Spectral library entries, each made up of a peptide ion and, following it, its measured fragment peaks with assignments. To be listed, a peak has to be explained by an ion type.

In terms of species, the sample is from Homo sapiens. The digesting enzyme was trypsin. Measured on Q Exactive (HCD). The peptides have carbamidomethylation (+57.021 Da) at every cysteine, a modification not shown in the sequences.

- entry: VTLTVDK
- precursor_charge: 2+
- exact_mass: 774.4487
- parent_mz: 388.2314
peak_mz RelativeIntensity Annotation
72.081 1000 imm V
74.061 52 imm T
84.081 72 imm K-NH3
86.097 762 imm L/I
129.102 154 y1-H2O+
130.087 122 y1-NH3+
147.113 312 y1+
173.128 377 a2+
183.113 52 b2-H2O+
187.143 170 int. TL-CO
197.127 38 int. TL-H2O
201.123 297 b2+
215.139 54 int. TL
244.129 57 y2-H2O+
262.139 256 y2+
361.209 34 y3+
462.255 301 y4+
575.339 174 y5+
676.386 196 y6+
$$$$
Chance of being right: 99%